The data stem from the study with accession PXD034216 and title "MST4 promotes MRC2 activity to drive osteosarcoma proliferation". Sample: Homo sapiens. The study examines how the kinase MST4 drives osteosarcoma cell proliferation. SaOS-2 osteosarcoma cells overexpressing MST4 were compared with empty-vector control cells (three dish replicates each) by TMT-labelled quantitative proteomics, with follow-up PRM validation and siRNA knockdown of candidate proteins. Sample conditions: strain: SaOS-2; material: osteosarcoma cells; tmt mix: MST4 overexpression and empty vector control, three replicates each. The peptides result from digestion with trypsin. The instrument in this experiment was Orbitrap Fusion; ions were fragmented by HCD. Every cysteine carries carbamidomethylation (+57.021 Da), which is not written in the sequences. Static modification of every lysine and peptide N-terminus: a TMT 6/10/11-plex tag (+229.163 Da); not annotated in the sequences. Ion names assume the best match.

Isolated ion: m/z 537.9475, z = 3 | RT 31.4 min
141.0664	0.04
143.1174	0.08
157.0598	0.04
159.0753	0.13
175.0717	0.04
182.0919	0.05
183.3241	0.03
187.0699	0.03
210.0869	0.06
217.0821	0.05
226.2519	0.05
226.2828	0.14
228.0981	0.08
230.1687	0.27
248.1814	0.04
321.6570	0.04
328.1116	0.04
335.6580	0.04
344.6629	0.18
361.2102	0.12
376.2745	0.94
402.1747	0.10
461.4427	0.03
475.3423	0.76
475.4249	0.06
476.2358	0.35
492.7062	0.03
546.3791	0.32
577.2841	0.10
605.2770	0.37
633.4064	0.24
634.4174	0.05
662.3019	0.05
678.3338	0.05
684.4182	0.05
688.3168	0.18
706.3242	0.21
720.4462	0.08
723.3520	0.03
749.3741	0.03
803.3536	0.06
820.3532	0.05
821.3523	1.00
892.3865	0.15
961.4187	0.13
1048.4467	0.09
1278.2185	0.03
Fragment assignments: 376.27: y1 +K | 475.34: y2 +V | 546.38: y3 +A | 633.41: y4 +S | 720.45: y5 +S | 361.21: b1 +M | 476.24: b2 +D | 605.28: b3 +E | 706.32: b4 +T | 821.35: b5 +D | 892.39: b6 +A | 688.32: b4-H2O | 961.42: b7-H2O | 1048.45: b8-H2O | 577.28: a3 | 678.33: a4 | 141.07: int AS-H2O | 157.06: int SS-H2O | 159.08: int AS | 175.07: int SS | 187.07: int DA | 217.08: int TD | 230.17: cleaved tag
First choice: MDETDASSAVK
Posterior probability: 0.99
Not ruled out: nothing close
Modified residues: only the fixed ones
Calculated monoisotopic mass: 1610.8227 Da
Precursor error: -1.3 ppm
Explained intensity: 80%
Cleavages seen: 10 of 10
Protein: TAR DNA-binding protein 43 (TARDBP, Q13148)
Position in protein: 85-95
Precursor neutral mass: 1610.821 Da